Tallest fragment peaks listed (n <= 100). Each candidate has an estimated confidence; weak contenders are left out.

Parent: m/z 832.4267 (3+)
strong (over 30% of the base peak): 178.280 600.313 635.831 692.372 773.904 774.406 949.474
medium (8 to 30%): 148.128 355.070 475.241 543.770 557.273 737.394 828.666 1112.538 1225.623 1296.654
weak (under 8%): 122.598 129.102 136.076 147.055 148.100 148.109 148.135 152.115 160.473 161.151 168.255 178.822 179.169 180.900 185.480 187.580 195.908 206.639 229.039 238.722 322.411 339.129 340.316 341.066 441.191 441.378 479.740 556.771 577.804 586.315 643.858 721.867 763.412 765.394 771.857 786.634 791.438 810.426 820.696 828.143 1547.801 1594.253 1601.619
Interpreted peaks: 737.394 is y7; 949.474 is y9; 475.241 is y9++; 1112.538 is y10; 556.771 is y10++; 1225.623 is y11; 1296.654 is y12; 479.740 is b8++; 543.770 is b9++; 600.313 is b10++; 635.831 is b11++; 692.372 is b12++; 773.904 is b13++; 765.394 is b13-NH3++; 136.076 is Y immonium; 557.273 is y10++ 13C; 774.406 is b13++ 13C
Call: EALHHEIQQLALYPDGYSAALR
Certainty: uncertain
Next best: EAIHHEIQQLALYPDGYSAALR, uncertain
I/L variants: identical fragment masses.
Observed mass: 2494.258 Da

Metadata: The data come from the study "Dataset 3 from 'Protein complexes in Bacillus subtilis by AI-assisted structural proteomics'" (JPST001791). Sample: Bacillus subtilis subsp. subtilis str. 168. Recorded for this sample: strain: 168; material: cells, soluble proteome; treatment: in-cell crosslinking with DSSO; extract: crosslinked peptides enriched by cation exchange and size exclusion chromatography. The digestion used trypsin. For these measurements the instrument was Orbitrap Fusion Lumos.